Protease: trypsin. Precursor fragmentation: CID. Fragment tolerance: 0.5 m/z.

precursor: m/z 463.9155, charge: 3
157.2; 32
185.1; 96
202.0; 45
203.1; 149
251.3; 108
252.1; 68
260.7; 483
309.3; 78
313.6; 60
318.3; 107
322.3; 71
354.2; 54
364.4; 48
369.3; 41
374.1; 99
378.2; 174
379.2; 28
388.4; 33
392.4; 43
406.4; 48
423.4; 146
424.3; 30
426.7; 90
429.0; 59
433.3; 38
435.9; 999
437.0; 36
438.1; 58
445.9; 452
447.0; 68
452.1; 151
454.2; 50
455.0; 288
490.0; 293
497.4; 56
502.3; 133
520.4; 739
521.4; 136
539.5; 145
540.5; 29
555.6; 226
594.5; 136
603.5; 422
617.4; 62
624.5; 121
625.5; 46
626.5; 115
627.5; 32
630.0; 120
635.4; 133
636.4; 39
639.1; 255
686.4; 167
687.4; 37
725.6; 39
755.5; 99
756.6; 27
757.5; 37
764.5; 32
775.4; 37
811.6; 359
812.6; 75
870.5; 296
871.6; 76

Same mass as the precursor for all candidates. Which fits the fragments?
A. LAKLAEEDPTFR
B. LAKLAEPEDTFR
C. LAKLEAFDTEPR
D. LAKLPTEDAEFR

A - LAKLAEEDPTFR.

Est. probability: 99%
What each peak is: y2 322.3, y3 423.4, y4 520.4, y4(2+) 260.7, y5 635.4, y5(2+) 318.3, y6 764.5, y9(2+) 539.5, y10(2+) 603.5, y11(2+) 639.1, b2 185.1, b5 497.4, b6 626.5, b7 755.5, b7(2+) 378.2, b8 870.5, b8(2+) 435.9, y4-H2O 502.3, y5-H2O 617.4, y10-H2O(2+) 594.5, y11-H2O(2+) 630.0, y11(3+) or b8-H2O(2+) 426.7, y3 M+1 424.3, y4 M+1 521.4, b6 M+1 627.5, y5 M+1 636.4, b7 M+1 756.6, b8 M+1 871.6